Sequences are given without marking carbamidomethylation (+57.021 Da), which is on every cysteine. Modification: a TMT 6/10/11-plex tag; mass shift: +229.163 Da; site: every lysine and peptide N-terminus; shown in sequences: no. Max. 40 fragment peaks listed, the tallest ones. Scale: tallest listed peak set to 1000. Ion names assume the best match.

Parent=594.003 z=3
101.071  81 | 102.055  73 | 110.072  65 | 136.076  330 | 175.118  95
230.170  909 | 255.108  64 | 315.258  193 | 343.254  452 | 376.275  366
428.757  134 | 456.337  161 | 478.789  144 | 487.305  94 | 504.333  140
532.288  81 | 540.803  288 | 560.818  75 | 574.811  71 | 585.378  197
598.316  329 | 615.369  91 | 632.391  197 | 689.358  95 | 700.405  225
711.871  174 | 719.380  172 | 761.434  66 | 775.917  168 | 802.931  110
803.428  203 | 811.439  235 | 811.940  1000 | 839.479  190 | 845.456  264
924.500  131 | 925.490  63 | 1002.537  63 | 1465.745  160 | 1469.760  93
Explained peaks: 376.275 is y1+ | 504.333 is y2+ | 632.391 is y3+ | 761.434 is y4+ | 924.500 is y5+ | 540.803 is y6++ | 598.316 is y7++ | 719.380 is y9++ | 343.254 is b1+ | 456.337 is b2+ | 585.378 is b3+ | 700.405 is b4+ | 428.757 is b5++ | 574.811 is b7++ | 487.305 is y2-NH3+ | 615.369 is y3-NH3+ | 532.288 is y6-NH3++ | 839.479 is b5-NH3+ | 1002.537 is b6-NH3+ | 315.258 is a1+ | 101.071 is imm(Q) | 102.055 is imm(E) | 136.076 is imm(Y) | 230.170 is whole tag
Peptide call: LLEDRYEQQK
Confidence: 99%
Runners-up: n/a
Chemical formula: C73[13C]8H132N18[15N]2O24
Monoisotopic mass: 1778.9932 Da
Matched intensity: 63%
Backbone bonds with an ion: 9 of 9
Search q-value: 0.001
From protein: Desmoplakin (DSP, A0A8V0Y884)
Residues: 1132-1141
Protein's organism: Gallus gallus
Precursor neutral mass: 1778.987 Da
Order not fixed by the main ion series: none

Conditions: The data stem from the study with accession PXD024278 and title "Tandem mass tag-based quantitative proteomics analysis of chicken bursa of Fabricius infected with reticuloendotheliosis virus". Sample from Gallus gallus. Conditions of this sample: strain: specific-pathogen-free chicken; material: bursa of Fabricius; fraction: 8. Proteins were cut into peptides with trypsin. Fragmentation by HCD; spectra measured on Q Exactive Plus.